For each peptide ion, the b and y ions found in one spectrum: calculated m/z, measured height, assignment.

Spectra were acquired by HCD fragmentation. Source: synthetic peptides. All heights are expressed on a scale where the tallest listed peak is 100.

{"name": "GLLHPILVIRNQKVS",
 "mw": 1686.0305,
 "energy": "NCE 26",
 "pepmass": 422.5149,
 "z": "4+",
 "peaks": [
  {"mz": 106.05, "intensity": 5.58, "assignment": "y(1)"},
  {"mz": 171.11, "intensity": 10.55, "assignment": "b(2)"},
  {"mz": 205.12, "intensity": 2.81, "assignment": "y(2)"},
  {"mz": 333.21, "intensity": 1.41, "assignment": "y(3)"},
  {"mz": 422.75, "intensity": 8.69, "assignment": "y(7)++"},
  {"mz": 422.93, "intensity": 8.18, "assignment": "y(11)+++"},
  {"mz": 468.62, "intensity": 16.75, "assignment": "y(12)+++"},
  {"mz": 472.29, "intensity": 8.12, "assignment": "y(8)++"},
  {"mz": 506.32, "intensity": 27.69, "assignment": "y(13)+++"},
  {"mz": 528.83, "intensity": 9.34, "assignment": "y(9)++"},
  {"mz": 544.01, "intensity": 1.25, "assignment": "y(14)+++"},
  {"mz": 585.37, "intensity": 1.99, "assignment": "y(10)++"},
  {"mz": 633.90, "intensity": 100.00, "assignment": "y(11)++"},
  {"mz": 702.43, "intensity": 0.96, "assignment": "y(12)++"},
  {"mz": 731.42, "intensity": 1.51, "assignment": "y(6)"},
  {"mz": 744.48, "intensity": 1.79, "assignment": "b(7)"},
  {"mz": 844.50, "intensity": 2.55, "assignment": "y(7)"},
  {"mz": 943.57, "intensity": 2.92, "assignment": "y(8)"},
  {"mz": 1056.65, "intensity": 3.71, "assignment": "y(9)"}
]}

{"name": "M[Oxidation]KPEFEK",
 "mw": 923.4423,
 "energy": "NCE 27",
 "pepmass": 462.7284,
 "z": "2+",
 "peaks": [
  {"mz": 147.11, "intensity": 14.66, "assignment": "y(1)"},
  {"mz": 276.14, "intensity": 14.58, "assignment": "b(2)"},
  {"mz": 325.16, "intensity": 2.27, "assignment": "y(5)++"},
  {"mz": 423.22, "intensity": 10.24, "assignment": "y(3)"},
  {"mz": 502.23, "intensity": 2.57, "assignment": "b(4)"},
  {"mz": 552.27, "intensity": 2.70, "assignment": "y(4)"},
  {"mz": 649.32, "intensity": 100.00, "assignment": "y(5)"},
  {"mz": 777.41, "intensity": 3.65, "assignment": "y(6)"},
  {"mz": 778.34, "intensity": 7.87, "assignment": "b(6)"}
]}

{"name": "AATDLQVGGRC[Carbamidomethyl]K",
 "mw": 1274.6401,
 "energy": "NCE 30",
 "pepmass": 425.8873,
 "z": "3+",
 "peaks": [
  {"mz": 143.08, "intensity": 41.19, "assignment": "b(2)"},
  {"mz": 147.11, "intensity": 37.89, "assignment": "y(1)"},
  {"mz": 244.13, "intensity": 6.40, "assignment": "b(3)"},
  {"mz": 289.15, "intensity": 5.17, "assignment": "y(5)++"},
  {"mz": 307.14, "intensity": 8.39, "assignment": "y(2)"},
  {"mz": 402.71, "intensity": 15.14, "assignment": "y(7)++"},
  {"mz": 459.25, "intensity": 53.61, "assignment": "y(8)++"},
  {"mz": 516.77, "intensity": 43.53, "assignment": "y(9)++"},
  {"mz": 520.27, "intensity": 10.93, "assignment": "y(4)"},
  {"mz": 567.29, "intensity": 71.24, "assignment": "y(10)++"},
  {"mz": 577.29, "intensity": 100.00, "assignment": "y(5)"},
  {"mz": 602.81, "intensity": 18.70, "assignment": "y(11)++"},
  {"mz": 676.36, "intensity": 81.49, "assignment": "y(6)"},
  {"mz": 804.41, "intensity": 27.27, "assignment": "y(7)"},
  {"mz": 917.50, "intensity": 9.77, "assignment": "y(8)"}
]}

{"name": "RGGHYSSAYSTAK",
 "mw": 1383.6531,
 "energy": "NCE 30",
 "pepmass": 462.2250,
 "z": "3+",
 "peaks": [
  {"mz": 147.11, "intensity": 19.17, "assignment": "y(1)"},
  {"mz": 204.61, "intensity": 19.80, "assignment": "b(4)++"},
  {"mz": 218.15, "intensity": 8.30, "assignment": "y(2)"},
  {"mz": 271.15, "intensity": 5.56, "assignment": "b(3)"},
  {"mz": 286.14, "intensity": 15.72, "assignment": "b(5)++"},
  {"mz": 319.20, "intensity": 6.32, "assignment": "y(3)"},
  {"mz": 329.66, "intensity": 25.71, "assignment": "b(6)++"},
  {"mz": 373.17, "intensity": 8.18, "assignment": "b(7)++"},
  {"mz": 406.23, "intensity": 12.76, "assignment": "y(4)"},
  {"mz": 408.21, "intensity": 100.00, "assignment": "b(4)"},
  {"mz": 408.69, "intensity": 14.27, "assignment": "b(8)++"},
  {"mz": 490.22, "intensity": 7.87, "assignment": "b(9)++"},
  {"mz": 569.29, "intensity": 16.14, "assignment": "y(5)"},
  {"mz": 571.27, "intensity": 8.10, "assignment": "b(5)"},
  {"mz": 640.33, "intensity": 9.90, "assignment": "y(6)"},
  {"mz": 727.36, "intensity": 23.07, "assignment": "y(7)"},
  {"mz": 745.34, "intensity": 1.64, "assignment": "b(7)"},
  {"mz": 814.39, "intensity": 26.59, "assignment": "y(8)"},
  {"mz": 816.37, "intensity": 12.60, "assignment": "b(8)"},
  {"mz": 977.46, "intensity": 5.26, "assignment": "y(9)"},
  {"mz": 979.44, "intensity": 2.06, "assignment": "b(9)"}
]}

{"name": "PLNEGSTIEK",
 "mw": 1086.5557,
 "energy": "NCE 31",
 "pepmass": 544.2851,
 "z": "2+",
 "peaks": [
  {"mz": 147.11, "intensity": 49.24, "assignment": "y(1)"},
  {"mz": 211.14, "intensity": 52.25, "assignment": "b(2)"},
  {"mz": 276.16, "intensity": 14.36, "assignment": "y(2)"},
  {"mz": 325.19, "intensity": 13.31, "assignment": "b(3)"},
  {"mz": 389.24, "intensity": 5.09, "assignment": "y(3)"},
  {"mz": 454.23, "intensity": 13.39, "assignment": "b(4)"},
  {"mz": 495.76, "intensity": 6.02, "assignment": "y(9)++"},
  {"mz": 634.34, "intensity": 28.98, "assignment": "y(6)"},
  {"mz": 763.38, "intensity": 19.26, "assignment": "y(7)"},
  {"mz": 812.41, "intensity": 8.49, "assignment": "b(8)"},
  {"mz": 877.43, "intensity": 100.00, "assignment": "y(8)"},
  {"mz": 941.46, "intensity": 7.56, "assignment": "b(9)"},
  {"mz": 990.51, "intensity": 37.65, "assignment": "y(9)"}
]}

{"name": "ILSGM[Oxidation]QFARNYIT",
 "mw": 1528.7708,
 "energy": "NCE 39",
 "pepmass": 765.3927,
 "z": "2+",
 "peaks": [
  {"mz": 120.07, "intensity": 22.19, "assignment": "y(1)"},
  {"mz": 227.18, "intensity": 100.00, "assignment": "b(2)"},
  {"mz": 233.15, "intensity": 11.00, "assignment": "y(2)"},
  {"mz": 314.21, "intensity": 10.56, "assignment": "b(3)"},
  {"mz": 649.32, "intensity": 9.89, "assignment": "b(11)++"},
  {"mz": 652.31, "intensity": 9.58, "assignment": "y(11)++"},
  {"mz": 666.36, "intensity": 19.29, "assignment": "y(5)"},
  {"mz": 737.39, "intensity": 46.56, "assignment": "y(6)"},
  {"mz": 884.46, "intensity": 41.28, "assignment": "y(7)"},
  {"mz": 1012.52, "intensity": 37.82, "assignment": "y(8)"},
  {"mz": 1134.57, "intensity": 11.99, "assignment": "b(10)"},
  {"mz": 1303.61, "intensity": 13.37, "assignment": "y(11)"}
]}

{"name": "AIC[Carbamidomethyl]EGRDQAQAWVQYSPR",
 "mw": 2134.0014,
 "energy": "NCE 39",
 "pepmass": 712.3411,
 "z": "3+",
 "peaks": [
  {"mz": 175.12, "intensity": 31.03, "assignment": "y(1)"},
  {"mz": 185.13, "intensity": 25.59, "assignment": "b(2)"},
  {"mz": 272.17, "intensity": 40.09, "assignment": "y(2)"},
  {"mz": 345.16, "intensity": 11.34, "assignment": "b(3)"},
  {"mz": 359.20, "intensity": 31.57, "assignment": "y(3)"},
  {"mz": 465.71, "intensity": 5.35, "assignment": "b(8)++"},
  {"mz": 522.27, "intensity": 50.54, "assignment": "y(4)"},
  {"mz": 565.26, "intensity": 4.50, "assignment": "b(10)++"},
  {"mz": 650.33, "intensity": 100.00, "assignment": "y(5)"},
  {"mz": 687.32, "intensity": 3.58, "assignment": "b(6)"},
  {"mz": 693.81, "intensity": 3.74, "assignment": "b(12)++"},
  {"mz": 749.39, "intensity": 85.35, "assignment": "y(6)"},
  {"mz": 802.35, "intensity": 13.24, "assignment": "b(7)"},
  {"mz": 831.41, "intensity": 23.71, "assignment": "y(14)++"},
  {"mz": 895.93, "intensity": 11.91, "assignment": "y(15)++"},
  {"mz": 930.41, "intensity": 13.16, "assignment": "b(8)"},
  {"mz": 935.47, "intensity": 47.71, "assignment": "y(7)"},
  {"mz": 975.95, "intensity": 48.32, "assignment": "y(16)++"},
  {"mz": 1001.45, "intensity": 22.95, "assignment": "b(9)"},
  {"mz": 1006.51, "intensity": 45.14, "assignment": "y(8)"},
  {"mz": 1032.49, "intensity": 2.14, "assignment": "y(17)++"},
  {"mz": 1129.51, "intensity": 16.70, "assignment": "b(10)"},
  {"mz": 1134.57, "intensity": 13.70, "assignment": "y(9)"},
  {"mz": 1200.54, "intensity": 23.72, "assignment": "b(11)"},
  {"mz": 1205.61, "intensity": 8.26, "assignment": "y(10)"},
  {"mz": 1333.66, "intensity": 3.17, "assignment": "y(11)"},
  {"mz": 1386.62, "intensity": 3.37, "assignment": "b(12)"},
  {"mz": 1448.69, "intensity": 2.38, "assignment": "y(12)"}
]}